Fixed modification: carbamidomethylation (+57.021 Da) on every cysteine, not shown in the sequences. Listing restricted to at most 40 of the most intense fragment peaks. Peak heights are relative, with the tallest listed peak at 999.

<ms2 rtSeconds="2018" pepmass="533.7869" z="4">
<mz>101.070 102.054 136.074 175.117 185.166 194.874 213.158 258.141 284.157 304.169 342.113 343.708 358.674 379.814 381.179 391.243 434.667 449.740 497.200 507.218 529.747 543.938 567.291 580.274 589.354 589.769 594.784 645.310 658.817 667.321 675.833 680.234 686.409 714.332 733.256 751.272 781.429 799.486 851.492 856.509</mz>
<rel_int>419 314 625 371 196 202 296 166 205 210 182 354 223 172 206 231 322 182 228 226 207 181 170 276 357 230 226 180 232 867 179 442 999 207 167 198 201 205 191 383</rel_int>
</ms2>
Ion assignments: y5 (589.354) | y6 (686.409) | y6 2+ (343.708) | y7 (799.486) | y8 (856.509) | b13 2+ (667.321) | y2-H2O (258.141) | y7-H2O 2+ (391.243) | b10-H2O 2+ (529.747) | b11-H2O 2+ (580.274) | b13-NH3 2+ (658.817) | internal VL-CO (185.166) | internal VL (213.158) | immonium E (102.054) | immonium Y (136.074)
Candidates:
  HKGGPMFYASTVGLPTVLEK 60%
Precursor neutral mass: 2131.118 Da

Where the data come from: Sampled organism(s): Homo sapiens. Conditions of this sample: strain: HepaRG; material: differentiated HepaRG cells; genotype: vector control. Peptides were produced with trypsin as the protease. The instrument in this experiment was 6550 iFunnel Q-TOF LC/MS.